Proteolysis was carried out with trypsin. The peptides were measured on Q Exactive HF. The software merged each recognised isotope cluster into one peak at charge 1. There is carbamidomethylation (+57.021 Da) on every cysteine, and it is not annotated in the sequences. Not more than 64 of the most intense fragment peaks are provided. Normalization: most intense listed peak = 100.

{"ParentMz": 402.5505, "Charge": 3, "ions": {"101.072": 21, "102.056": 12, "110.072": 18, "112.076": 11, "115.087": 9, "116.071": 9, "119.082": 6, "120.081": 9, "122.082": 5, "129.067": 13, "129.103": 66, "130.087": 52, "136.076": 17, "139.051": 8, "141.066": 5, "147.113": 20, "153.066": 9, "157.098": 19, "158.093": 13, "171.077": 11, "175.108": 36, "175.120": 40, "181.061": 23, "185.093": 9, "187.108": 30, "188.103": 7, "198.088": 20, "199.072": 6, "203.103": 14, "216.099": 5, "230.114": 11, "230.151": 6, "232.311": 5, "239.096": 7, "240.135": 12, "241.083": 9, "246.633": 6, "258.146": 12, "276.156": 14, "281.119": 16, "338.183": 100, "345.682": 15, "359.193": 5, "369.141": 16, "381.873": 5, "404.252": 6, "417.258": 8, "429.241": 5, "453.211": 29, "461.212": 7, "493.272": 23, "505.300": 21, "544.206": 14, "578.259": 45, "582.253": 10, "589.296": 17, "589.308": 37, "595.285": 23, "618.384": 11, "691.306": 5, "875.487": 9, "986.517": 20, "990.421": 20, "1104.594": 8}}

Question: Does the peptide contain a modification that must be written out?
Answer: Negative.

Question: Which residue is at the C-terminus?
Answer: Lysine, K.

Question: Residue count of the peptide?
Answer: Residue count: 10.

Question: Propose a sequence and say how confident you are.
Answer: TTQEQLTKEK
Estimated probability: 99%
Also possible: none close

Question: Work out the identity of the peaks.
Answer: 101.072 (imm. Q) | 102.056 (imm. E) | 129.103 (y1-H2O) | 130.087 (y1-NH3) | 147.113 (y1) | 175.108 (a2) | 185.093 (b2-H2O) | 203.103 (b2) | 258.146 (y2-H2O) | 276.156 (y2) | 359.193 (TKE internal) | 404.252 (y3) | 429.241 (y7-H2O^2+) | 493.272 (y8-H2O^2+) | 505.300 (y4) | 618.384 (y5) | 875.487 (y7) | 986.517 (y8-NH3) | 1104.594 (y9)